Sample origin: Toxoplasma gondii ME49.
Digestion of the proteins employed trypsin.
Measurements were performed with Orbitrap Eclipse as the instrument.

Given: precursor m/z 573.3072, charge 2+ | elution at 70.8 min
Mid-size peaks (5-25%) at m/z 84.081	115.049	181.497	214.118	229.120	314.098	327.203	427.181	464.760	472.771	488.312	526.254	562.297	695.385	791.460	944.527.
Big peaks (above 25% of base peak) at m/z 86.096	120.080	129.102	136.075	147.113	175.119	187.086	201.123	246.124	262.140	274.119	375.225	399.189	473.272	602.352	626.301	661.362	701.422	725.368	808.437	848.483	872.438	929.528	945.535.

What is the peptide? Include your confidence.
ESDLVNILDK
Est. probability: 99%

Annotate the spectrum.
701.422 y6, 602.352 y5, 86.096 Imm-L/I, 262.140 y2, 375.225 y3, 929.528 y8, 147.113 y1, 129.102 y1-18, 327.203 internal LVN, 314.098 b3-18, 526.254 b5-18, 427.181 b4-18, 488.312 y4, 84.081 Imm-K-17

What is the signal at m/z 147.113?
The ion observed at m/z 147.113 is y1. It represents the last residue (K), charge 1+.